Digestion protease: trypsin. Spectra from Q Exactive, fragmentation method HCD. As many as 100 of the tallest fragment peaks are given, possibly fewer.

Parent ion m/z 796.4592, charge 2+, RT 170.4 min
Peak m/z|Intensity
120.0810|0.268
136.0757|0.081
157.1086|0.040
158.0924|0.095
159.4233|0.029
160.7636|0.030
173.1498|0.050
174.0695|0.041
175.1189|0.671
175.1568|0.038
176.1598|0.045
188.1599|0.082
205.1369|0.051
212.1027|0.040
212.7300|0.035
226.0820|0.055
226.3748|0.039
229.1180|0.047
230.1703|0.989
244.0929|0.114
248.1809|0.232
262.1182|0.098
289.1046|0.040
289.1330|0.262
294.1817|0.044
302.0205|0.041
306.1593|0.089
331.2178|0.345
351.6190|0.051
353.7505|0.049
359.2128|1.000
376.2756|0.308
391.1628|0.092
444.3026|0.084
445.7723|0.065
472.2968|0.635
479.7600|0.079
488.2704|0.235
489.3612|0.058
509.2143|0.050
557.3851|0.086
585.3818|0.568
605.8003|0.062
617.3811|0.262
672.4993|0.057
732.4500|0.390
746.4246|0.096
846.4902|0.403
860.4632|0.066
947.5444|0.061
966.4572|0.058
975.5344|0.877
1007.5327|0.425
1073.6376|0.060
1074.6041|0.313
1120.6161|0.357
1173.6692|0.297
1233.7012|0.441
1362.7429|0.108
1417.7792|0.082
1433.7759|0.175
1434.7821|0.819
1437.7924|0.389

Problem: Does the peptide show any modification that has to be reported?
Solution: Yes, as follows: a TMT 6/10/11-plex tag on the N-terminus.

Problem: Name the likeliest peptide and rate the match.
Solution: [+229.1629]-ELLFNEVVIMR
Probability: 99%

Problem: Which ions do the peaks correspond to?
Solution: 175.1189 y1+; 306.1593 y2+; 617.3811 y5+; 746.4246 y6+; 860.4632 y7+; 1007.5327 y8+; 1120.6161 y9+; 1233.7012 y10+; 359.2128 b1+; 472.2968 b2+; 585.3818 b3+; 732.4500 b4+; 846.4902 b5+; 975.5344 b6+; 1074.6041 b7+; 1173.6692 b8+; 157.1086 y1-H2O+; 158.0924 y1-NH3+; 289.1330 y2-NH3+; 331.2178 a1+; 444.3026 a2+; 557.3851 a3+; 947.5444 a6+; 226.0820 int(NE-H2O); 229.1180 int(EV); 244.0929 int(NE); 262.1182 int(FN); 391.1628 int(FNE); 120.0810 Imm-F; 230.1703 intact tag

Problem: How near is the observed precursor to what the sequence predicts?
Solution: Referenced to the computed m/z of 796.4576, the error is +2.0 ppm.